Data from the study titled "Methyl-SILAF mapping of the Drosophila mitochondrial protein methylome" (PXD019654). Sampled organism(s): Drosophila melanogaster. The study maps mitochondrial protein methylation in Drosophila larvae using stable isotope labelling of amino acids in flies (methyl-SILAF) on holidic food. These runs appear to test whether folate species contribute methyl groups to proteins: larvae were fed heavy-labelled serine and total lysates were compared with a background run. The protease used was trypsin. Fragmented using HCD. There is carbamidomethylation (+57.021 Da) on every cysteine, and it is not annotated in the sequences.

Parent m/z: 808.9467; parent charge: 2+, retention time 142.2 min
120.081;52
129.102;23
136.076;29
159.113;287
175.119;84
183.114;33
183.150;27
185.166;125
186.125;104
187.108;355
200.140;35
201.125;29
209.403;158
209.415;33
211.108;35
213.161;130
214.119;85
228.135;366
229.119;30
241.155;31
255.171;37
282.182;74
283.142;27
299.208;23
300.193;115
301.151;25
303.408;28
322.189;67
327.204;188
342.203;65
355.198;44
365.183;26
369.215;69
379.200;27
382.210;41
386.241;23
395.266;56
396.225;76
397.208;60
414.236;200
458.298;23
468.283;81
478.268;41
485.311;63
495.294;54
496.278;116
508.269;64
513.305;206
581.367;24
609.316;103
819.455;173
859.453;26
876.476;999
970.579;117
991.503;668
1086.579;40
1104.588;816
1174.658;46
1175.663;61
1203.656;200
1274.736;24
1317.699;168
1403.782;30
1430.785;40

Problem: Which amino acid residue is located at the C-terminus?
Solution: Arginine, symbol R.

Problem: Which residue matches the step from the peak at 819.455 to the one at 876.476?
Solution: A gap of 57.021 fits glycine (G), residue mass 57.021.

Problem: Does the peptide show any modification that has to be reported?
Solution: Negative.

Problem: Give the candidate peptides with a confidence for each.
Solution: {"SVLNVIDGPITWFR": "99%"}

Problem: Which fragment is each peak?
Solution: 876.476 = y7, 1104.588 = y9, 991.503 = y8, 228.135 = int LN, 187.108 = b2, 159.113 = a2, 513.305 = b5, 414.236 = b4, 1203.656 = y10, 327.204 = int VLN, 819.455 = y6, 1317.699 = y11, 213.161 = int VL, 185.166 = int VL-CO, 496.278 = b5-NH3, 300.193 = b3, 186.125 = int NV-CO, 609.316 = y4, 214.119 = int NV, 175.119 = y1, 396.225 = b4-H2O, 282.182 = b3-H2O, 369.215 = int GPIT, 322.189 = y2, 508.269 = y3, 485.311 = a5, 397.208 = b4-NH3, 495.294 = b5-H2O, 120.081 = imm(F), 1086.579 = y9-H2O, 1430.785 = y12, 200.140 = int LN-CO, 229.119 = int ID, 201.125 = int ID-CO, 859.453 = y7-NH3, 386.241 = a4